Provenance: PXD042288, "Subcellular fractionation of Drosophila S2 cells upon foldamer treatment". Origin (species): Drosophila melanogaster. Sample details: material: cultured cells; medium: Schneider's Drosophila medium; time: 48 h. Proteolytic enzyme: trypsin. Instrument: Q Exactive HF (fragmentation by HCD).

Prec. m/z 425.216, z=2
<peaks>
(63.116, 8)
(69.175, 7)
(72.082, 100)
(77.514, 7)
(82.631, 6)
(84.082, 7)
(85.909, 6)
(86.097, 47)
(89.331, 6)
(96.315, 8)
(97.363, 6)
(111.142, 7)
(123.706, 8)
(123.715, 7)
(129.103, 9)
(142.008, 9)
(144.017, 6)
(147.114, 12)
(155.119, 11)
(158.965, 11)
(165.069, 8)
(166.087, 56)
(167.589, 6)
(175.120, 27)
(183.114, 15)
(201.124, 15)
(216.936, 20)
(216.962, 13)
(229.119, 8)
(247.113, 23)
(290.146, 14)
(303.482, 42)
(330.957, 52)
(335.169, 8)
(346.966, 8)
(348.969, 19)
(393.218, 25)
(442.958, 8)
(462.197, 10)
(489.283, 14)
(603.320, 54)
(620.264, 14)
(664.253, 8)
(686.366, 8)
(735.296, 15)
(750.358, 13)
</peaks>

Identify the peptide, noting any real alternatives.
1) VM(ox)NTNVR: 99%

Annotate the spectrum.
72.082: imm. V
175.120: y1
183.114: b2-CH4SO
247.113: b2
393.218: precursor-CH4SO++
462.197: b4
489.283: y4
603.320: y5
750.358: y6

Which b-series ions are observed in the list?
b2 and b4.